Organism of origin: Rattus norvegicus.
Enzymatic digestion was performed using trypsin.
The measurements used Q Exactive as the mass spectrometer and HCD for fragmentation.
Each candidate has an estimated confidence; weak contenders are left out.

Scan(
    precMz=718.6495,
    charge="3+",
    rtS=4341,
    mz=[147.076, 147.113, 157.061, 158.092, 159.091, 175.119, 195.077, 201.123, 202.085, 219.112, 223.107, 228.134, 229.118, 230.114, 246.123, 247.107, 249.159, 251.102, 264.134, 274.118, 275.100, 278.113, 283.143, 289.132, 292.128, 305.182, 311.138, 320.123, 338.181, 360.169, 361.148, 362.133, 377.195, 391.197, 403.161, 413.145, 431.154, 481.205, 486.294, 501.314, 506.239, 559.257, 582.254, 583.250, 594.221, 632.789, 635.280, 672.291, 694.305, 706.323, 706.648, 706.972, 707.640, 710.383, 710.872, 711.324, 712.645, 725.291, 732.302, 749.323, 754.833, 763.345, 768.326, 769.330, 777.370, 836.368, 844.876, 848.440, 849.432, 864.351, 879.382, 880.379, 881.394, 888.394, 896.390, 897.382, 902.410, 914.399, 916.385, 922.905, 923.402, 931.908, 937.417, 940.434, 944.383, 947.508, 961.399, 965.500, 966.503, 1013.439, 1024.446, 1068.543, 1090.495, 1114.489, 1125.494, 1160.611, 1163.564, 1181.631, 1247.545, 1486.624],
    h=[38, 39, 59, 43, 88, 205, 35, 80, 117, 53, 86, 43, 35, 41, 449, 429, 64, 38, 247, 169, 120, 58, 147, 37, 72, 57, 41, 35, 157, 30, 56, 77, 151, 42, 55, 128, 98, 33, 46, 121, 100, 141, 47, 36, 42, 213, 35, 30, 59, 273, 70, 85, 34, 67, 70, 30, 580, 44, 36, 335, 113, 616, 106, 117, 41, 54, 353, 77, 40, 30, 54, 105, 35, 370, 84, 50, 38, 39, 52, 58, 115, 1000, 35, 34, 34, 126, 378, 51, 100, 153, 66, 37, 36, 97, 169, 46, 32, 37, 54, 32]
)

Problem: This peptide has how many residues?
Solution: 17 residues long.

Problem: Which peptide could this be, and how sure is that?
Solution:
1. QYSSYNFFRPDNEEAMR | high

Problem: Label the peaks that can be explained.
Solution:
m/z 158.092: y1-NH3
m/z 175.119: y1
m/z 223.107: internal-YS-CO
m/z 251.102: internal-YS
m/z 264.134: a2
m/z 274.118: b2-H2O
m/z 275.100: b2-NH3
m/z 278.113: internal-YN
m/z 289.132: y2-NH3
m/z 292.128: b2
m/z 360.169: y3-NH3
m/z 361.148: b3-H2O
m/z 362.133: b3-NH3
m/z 377.195: y3
m/z 481.205: y8^2
m/z 506.239: y4
m/z 559.257: y9^2
m/z 632.789: y10^2
m/z 635.280: y5
m/z 694.305: b11-H2O^2
m/z 706.323: y11^2
m/z 712.645: precursor-H2O^3
m/z 725.291: b6-H2O
m/z 732.302: y6-NH3
m/z 749.323: y6
m/z 754.833: y12-NH3^2
m/z 763.345: y12^2
m/z 836.368: y13-NH3^2
m/z 844.876: y13^2
m/z 864.351: y7
m/z 879.382: y14-H2O^2
m/z 888.394: y14^2
m/z 916.385: b15-NH3^2
m/z 922.905: y15-H2O^2
m/z 923.402: y15-NH3^2
m/z 931.908: y15^2
m/z 944.383: y8-NH3
m/z 961.399: y8
m/z 1013.439: y16^2
m/z 1247.545: y10-NH3

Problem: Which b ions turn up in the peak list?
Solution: b2.

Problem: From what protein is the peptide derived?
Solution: 6-phosphofructo-2-kinase/fructose-2,6-bisphosphatase 3 (Pfkfb3, O35552), residues 81 to 97.

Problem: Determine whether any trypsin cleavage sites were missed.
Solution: The peptide contains none.

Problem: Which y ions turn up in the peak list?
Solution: y1, y3, y4, y5, y6, y7, y8, y9, y10, y11, y12, y13, y14, y15 and y16.